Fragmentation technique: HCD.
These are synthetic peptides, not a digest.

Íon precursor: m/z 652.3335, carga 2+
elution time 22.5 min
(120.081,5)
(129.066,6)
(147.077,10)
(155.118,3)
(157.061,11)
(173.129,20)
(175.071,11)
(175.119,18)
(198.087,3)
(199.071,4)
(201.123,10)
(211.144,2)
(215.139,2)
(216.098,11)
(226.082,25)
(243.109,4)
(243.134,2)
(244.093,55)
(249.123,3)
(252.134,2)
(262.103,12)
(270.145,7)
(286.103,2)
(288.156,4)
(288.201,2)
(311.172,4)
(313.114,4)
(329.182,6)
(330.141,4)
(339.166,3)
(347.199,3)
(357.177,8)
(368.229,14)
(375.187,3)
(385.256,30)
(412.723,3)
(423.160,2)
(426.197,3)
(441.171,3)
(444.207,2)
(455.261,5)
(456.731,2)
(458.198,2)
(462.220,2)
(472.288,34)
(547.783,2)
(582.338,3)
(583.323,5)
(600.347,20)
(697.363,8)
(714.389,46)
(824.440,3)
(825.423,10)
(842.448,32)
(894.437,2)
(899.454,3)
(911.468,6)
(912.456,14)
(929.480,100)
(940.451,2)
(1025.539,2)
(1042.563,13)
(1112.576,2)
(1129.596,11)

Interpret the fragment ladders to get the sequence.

Precursor m/z = 652.3335, charge = 2+, neutral mass = 1302.652 Da.

Series: y; read from: C-terminus; start: water plus a proton (19.018):
y1 175.119: +156.101 = R
y2 288.201: +113.082 = L/I
y3 385.256: +97.055 = P
y4 472.288: +87.032 = S
y5 600.347: +128.059 = Q
y6 714.389: +114.042 = N
y7 842.448: +128.059 = Q
y8 929.480: +87.032 = S
y9 1042.563: +113.083 = L/I
y10 1129.596: +87.033 = S
End of the y ladder to MH+: 174.06 = a gap consistent with S + S

b ions in order from the N-terminus, measured from a proton (1.007):
b2 175.071: +174.064 = a gap consistent with S + S
b3 262.103: +87.032 = S
b4 375.187: +113.084 = L/I
b5 462.220: +87.033 = S

Sequence with mass gaps: <174.064>SLSQNQSPLR. I and L are not distinguished.

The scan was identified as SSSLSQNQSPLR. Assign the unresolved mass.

174.064: SS, 174.064 by calculation
The whole peptide comes to 1302.653 Da, against 1302.652 measured.

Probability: 99%
Ion assignments: y8 (929.480) | b3-18 (244.093) | y6 (714.389) | y4 (472.288) | y7 (842.448) | y3 (385.256) | int SL-28 (173.129) | y5 (600.347) | y1 (175.119) | y3-17 (368.229) | y8-17 (912.456) | y9 (1042.563) | b3 (262.103) | b2-18 (157.061) | int SQ (216.098) | y10 (1129.596) | b2 (175.071) | int SL (201.123) | y7-17 (825.423) | a2 (147.077) | b4-18 (357.177) | y6-17 (697.363) | int SSL-18 (270.145) | int LSQ (329.182) | y8-18 (911.468) | y5-17 (583.323) | y4-17 (455.261) | int SSL (288.156) | int QN (243.109) | int SQN (330.141) | int LSQ-18 (311.172) | y7-18 (824.440) | int SQ-18 (198.087) | b4 (375.187) | y5-18 (582.338) | y7-18^2+ (412.723) | y2 (288.201) | y9-17 (1025.539) | b5-18 (444.207) | y10-17 (1112.576) | int PL (211.144) | b5 (462.220) | y8-17^2+ (456.731) | int SQNQ (458.198)